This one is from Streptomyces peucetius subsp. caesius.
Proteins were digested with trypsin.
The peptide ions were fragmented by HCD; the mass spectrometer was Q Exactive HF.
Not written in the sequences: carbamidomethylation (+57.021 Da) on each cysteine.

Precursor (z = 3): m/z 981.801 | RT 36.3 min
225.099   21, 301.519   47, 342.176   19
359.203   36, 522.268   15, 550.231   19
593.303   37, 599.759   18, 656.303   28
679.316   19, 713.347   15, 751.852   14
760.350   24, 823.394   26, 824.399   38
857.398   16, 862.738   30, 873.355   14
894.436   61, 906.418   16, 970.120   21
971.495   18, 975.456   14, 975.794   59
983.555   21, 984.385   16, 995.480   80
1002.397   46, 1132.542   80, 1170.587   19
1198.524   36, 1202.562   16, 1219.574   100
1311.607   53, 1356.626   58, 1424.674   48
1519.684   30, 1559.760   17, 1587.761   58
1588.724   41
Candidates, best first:
#1 ELDDRDEEPVIIYHSHTATEAYPSR, 99%
Chemical formula: C127H191N35O46; Share of listed intensity explained: 78%; Bond coverage: 15 of 24; Protein match: M67 family metallopeptidase (OGH68_13205, A0ABY6I5S4); Location: 66-90; Species: Streptomyces peucetius; Residues the ladder does not order: E1-E7, T19-E20, P23-R25
Annotated peaks: 1219.574 -> y11; 1132.542 -> y10; 995.480 -> y9; 894.436 -> y8; 975.794 -> precursor-H2O 3+; 1587.761 -> b13; 1356.626 -> y12; 1311.607 -> b11; 1424.674 -> b12; 1002.397 -> b8; 593.303 -> y5; 1198.524 -> b10; 359.203 -> y3; 1519.684 -> y13; 656.303 -> b11 2+; 823.394 -> y7; 760.350 -> y13 2+; 225.099 -> internal HS; 342.176 -> y3-NH3; 550.231 -> b9 2+; 971.495 -> y17 2+; 599.759 -> b10 2+; 1559.760 -> a13; 984.385 -> b8-H2O; 1202.562 -> y11-NH3; 906.418 -> b15 2+; 522.268 -> y4; 873.355 -> b7